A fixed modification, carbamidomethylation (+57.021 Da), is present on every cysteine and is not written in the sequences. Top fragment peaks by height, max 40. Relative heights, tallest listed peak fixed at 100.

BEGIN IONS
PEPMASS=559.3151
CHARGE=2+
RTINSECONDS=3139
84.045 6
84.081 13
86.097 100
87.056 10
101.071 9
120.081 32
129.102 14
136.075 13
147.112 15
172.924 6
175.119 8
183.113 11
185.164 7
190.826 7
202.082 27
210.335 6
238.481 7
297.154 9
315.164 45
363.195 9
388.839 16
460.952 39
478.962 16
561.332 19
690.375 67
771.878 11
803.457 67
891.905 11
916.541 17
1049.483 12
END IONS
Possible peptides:
1) NSLLEVVSTR	very strong
Formula: C47H84N14O17
Monoisotopic mass: 1116.6139 Da
Share of listed intensity explained: 61%
Backbone bonds with an ion: 6 of 9
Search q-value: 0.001
Order taken from the database: N1-S2, S8-T9
Assigned peaks:
175.12 y1
363.20 y3
561.33 y5
690.38 y6
803.46 y7
916.54 y8
202.08 b2
315.16 b3
297.15 b3-18
87.06 a1
84.05 imm(E-18)
86.10 imm(L/I)

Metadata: Sample origin: Paramecium tetraurelia. The proteins underwent trypsin digestion. Acquisition instrument: timsTOF Pro 2.